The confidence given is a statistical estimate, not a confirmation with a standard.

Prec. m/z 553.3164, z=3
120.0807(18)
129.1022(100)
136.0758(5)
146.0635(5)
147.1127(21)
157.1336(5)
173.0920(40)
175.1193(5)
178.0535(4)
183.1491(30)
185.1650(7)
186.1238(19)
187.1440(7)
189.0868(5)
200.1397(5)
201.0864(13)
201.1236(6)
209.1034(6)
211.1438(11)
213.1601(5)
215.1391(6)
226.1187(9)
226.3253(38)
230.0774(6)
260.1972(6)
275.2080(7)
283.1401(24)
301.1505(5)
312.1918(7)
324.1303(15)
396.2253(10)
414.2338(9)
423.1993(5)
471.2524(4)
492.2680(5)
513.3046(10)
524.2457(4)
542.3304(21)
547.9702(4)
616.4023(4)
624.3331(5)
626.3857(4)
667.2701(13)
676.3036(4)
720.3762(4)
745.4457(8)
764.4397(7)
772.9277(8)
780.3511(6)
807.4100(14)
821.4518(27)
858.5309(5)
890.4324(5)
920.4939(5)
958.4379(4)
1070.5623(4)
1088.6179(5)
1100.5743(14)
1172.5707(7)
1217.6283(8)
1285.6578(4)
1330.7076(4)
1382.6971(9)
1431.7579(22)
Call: IKNDVTELEDLIKK
Match probability: 0.90
Mods: none
Elemental formula: C73H128N18O25
Theoretical neutral mass: 1656.9298 Da
Cleavages seen: 8 of 13
Observed mass: 1656.927 Da
Residues whose order the peaks leave open: K2-D4, T6-E7, D10-I12
Marked peaks: 129.1022 -> y1-18; 147.1127 -> y1; 772.9277 -> y13^2; 745.4457 -> y6; 275.2080 -> y2; 858.5309 -> y7; 1088.6179 -> y9; 471.2524 -> b4; 616.4023 -> y5

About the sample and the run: Sampled organism(s): Rattus norvegicus. Sample details: strain: Brown Norway; material: visual cortex. The digesting enzyme was trypsin. Which instrument? Orbitrap Exploris 480.